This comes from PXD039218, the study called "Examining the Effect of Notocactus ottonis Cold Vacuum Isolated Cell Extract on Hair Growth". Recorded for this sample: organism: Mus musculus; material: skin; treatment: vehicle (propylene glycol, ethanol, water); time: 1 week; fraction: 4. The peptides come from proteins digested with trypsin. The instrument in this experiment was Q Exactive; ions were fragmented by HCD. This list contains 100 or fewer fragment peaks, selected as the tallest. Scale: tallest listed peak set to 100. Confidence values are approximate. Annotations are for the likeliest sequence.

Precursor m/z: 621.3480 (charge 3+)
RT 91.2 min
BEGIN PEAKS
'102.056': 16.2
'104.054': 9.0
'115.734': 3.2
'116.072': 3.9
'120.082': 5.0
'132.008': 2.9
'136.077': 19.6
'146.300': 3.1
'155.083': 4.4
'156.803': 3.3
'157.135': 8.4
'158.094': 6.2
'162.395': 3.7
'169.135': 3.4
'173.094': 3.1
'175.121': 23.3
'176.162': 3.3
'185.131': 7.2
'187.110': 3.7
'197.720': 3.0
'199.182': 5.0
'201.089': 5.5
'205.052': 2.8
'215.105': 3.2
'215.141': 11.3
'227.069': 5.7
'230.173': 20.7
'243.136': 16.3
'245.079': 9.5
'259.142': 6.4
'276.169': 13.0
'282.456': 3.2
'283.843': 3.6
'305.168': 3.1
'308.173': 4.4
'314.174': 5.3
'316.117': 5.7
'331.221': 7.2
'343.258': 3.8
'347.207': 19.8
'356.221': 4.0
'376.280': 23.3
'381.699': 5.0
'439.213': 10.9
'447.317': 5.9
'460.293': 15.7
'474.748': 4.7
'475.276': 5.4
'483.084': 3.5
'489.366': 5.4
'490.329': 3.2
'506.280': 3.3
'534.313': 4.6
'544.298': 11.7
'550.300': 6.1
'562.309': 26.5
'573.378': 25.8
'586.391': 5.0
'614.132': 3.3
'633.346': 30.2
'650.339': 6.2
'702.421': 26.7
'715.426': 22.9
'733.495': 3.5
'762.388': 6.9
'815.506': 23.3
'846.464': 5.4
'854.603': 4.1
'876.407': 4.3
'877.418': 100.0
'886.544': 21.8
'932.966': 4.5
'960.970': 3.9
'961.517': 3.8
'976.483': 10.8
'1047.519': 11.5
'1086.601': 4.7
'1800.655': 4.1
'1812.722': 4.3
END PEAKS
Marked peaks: 102.056 = immonium E, 155.083 = internal-AT-H2O, 157.135 = internal-AL-CO, 158.094 = y1-NH3, 173.094 = internal-AT, 175.121 = y1, 185.131 = internal-AL, 187.110 = internal-DV-CO, 201.089 = internal-AE, 215.105 = internal-DV, 215.141 = internal-LE-CO, 227.069 = internal-ED-H2O, 230.173 = whole tag, 243.136 = internal-LE, 245.079 = internal-ED, 259.142 = y2-NH3, 276.169 = y2, 314.174 = internal-ALE, 316.117 = internal-AED, 331.221 = b1, 347.207 = y3, 356.221 = internal-LEI, 460.293 = y4, 475.276 = b3, 534.313 = a4, 544.298 = b4-H2O, 562.309 = b4, 573.378 = y5, 633.346 = b5, 702.421 = y6, 762.388 = b6, 815.506 = y7, 877.418 = b7, 886.544 = y8, 976.483 = b8, 1047.519 = b9
Best candidate: (tmt)-TSGSAEDVALEILATR
Confidence in the match: 99%
Other contenders: n/a
PTMs: a TMT 6/10/11-plex tag on the N-terminus
Monoisotopic mass: 1860.9996 Da
Observed mass: 1861.022 Da
Stretches of unproven order: S2-G3